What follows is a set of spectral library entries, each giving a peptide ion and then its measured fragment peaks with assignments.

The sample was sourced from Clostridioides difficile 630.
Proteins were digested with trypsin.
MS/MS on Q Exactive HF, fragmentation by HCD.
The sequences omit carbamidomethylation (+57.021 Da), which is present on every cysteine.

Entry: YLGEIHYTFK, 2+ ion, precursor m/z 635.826
mz 110.072 intens 9 (imm(H))
mz 119.049 intens 3
mz 120.081 intens 15 (imm(F))
mz 129.103 intens 30 (y1-H2O)
mz 130.087 intens 15 (y1-NH3)
mz 136.076 intens 100 (imm(Y))
mz 141.103 intens 3
mz 143.118 intens 2
mz 147.113 intens 12 (y1)
mz 157.134 intens 2
mz 159.076 intens 2 (internal-GE-CO)
mz 175.120 intens 7
mz 187.072 intens 3 (internal-GE)
mz 197.129 intens 4
mz 199.181 intens 3
mz 201.124 intens 9
mz 211.875 intens 6
mz 215.139 intens 7
mz 228.135 intens 3
mz 242.312 intens 2
mz 244.166 intens 3
mz 249.160 intens 51 (a2)
mz 277.155 intens 9 (b2)
mz 294.183 intens 3 (y2)
mz 298.144 intens 3
mz 300.155 intens 3 (internal-LGE)
mz 301.129 intens 3 (internal-HY)
mz 309.346 intens 2
mz 311.780 intens 2
mz 332.465 intens 2
mz 334.175 intens 2 (b3)
mz 384.163 intens 2
mz 395.228 intens 4 (y3)
mz 437.216 intens 9 (internal-GEIH)
mz 463.223 intens 2 (b4)
mz 479.250 intens 2
mz 486.602 intens 2
mz 497.756 intens 3 (y8²⁺)
mz 499.865 intens 2
mz 554.292 intens 3 (y9²⁺)
mz 558.294 intens 12 (y4)
mz 572.284 intens 4
mz 600.278 intens 12
mz 618.317 intens 3
mz 685.371 intens 3
mz 695.352 intens 16 (y5)
mz 701.330 intens 8
mz 808.434 intens 10 (y6)
mz 937.476 intens 2 (y7)
mz 994.501 intens 37 (y8)
mz 1107.583 intens 4 (y9)
Conf.: 0.99

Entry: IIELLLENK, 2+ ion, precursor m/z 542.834
mz 120.081 intens 19
mz 129.102 intens 25 (y1-H2O)
mz 130.087 intens 5 (y1-NH3)
mz 136.076 intens 21
mz 137.572 intens 3
mz 142.159 intens 6
mz 147.113 intens 5 (y1)
mz 199.181 intens 100 (a2)
mz 207.112 intens 3
mz 212.722 intens 3
mz 215.139 intens 8 (internal-IE-CO)
mz 226.118 intens 5
mz 227.174 intens 30 (b2)
mz 243.134 intens 28 (internal-IE)
mz 244.129 intens 5 (y2-NH3)
mz 261.156 intens 18 (y2)
mz 305.979 intens 22
mz 355.161 intens 4
mz 356.219 intens 36 (b3)
mz 372.189 intens 7 (y3-H2O)
mz 390.199 intens 13 (y3)
mz 441.316 intens 3
mz 445.199 intens 4
mz 469.302 intens 4 (b4)
mz 503.284 intens 18 (y4)
mz 616.368 intens 16 (y5)
mz 729.451 intens 15 (y6)
mz 809.404 intens 4
mz 840.493 intens 7 (y7-H2O)
mz 858.490 intens 41 (y7)
mz 971.581 intens 5 (y8)
Conf.: 0.99